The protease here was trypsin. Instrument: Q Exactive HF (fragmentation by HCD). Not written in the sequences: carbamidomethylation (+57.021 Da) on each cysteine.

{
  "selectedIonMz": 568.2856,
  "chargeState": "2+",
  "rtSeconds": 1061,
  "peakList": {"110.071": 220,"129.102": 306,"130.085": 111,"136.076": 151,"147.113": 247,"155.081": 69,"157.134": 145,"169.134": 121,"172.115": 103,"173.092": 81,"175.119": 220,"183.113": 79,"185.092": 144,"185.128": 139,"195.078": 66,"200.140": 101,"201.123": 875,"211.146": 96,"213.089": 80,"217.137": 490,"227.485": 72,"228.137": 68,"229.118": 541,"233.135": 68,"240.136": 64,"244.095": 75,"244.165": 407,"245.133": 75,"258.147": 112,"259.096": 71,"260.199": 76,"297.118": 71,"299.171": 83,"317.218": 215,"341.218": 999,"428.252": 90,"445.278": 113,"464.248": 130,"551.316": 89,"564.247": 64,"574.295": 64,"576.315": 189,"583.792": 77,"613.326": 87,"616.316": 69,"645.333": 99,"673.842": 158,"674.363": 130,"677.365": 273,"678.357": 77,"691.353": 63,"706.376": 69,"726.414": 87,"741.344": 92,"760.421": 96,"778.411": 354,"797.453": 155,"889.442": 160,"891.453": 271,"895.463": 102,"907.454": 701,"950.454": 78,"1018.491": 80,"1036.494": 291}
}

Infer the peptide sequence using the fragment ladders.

Precursor record: m/z 568.2856 | charge 2+ | neutral mass 1134.557 Da.

From the C-terminus, the y series, with water plus one proton (19.018) as its origin:
y1 147.113: +128.095 = K
y2 260.199: +113.086 = L/I
y3 317.218: +57.019 = G
y4 445.278: +128.060 = Q
y5 576.315: +131.037 = M
y6 677.365: +101.050 = T
y7 778.411: +101.046 = T
y8 907.454: +129.043 = E
y9 1036.494: +129.040 = E
Subtracting the last y ion from MH+: 99.07 = V

Spectrum assigned to VEETTMQGLK (calc. 1134.559 Da). The steps do not tell L from I, so the letters chosen there are not shown by the ladders.

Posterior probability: 0.99
Peak identities: 201.123 -> a2 | 907.454 -> y8 | 229.118 -> b2 | 778.411 -> y7 | 129.102 -> y1-H2O | 1036.494 -> y9 | 677.365 -> y6 | 147.113 -> y1 | 317.218 -> y3 | 576.315 -> y5 | 889.442 -> y8-H2O | 445.278 -> y4 | 130.085 -> y1-NH3 | 428.252 -> y4-NH3 | 299.171 -> int. QGL | 1018.491 -> y9-H2O | 260.199 -> y2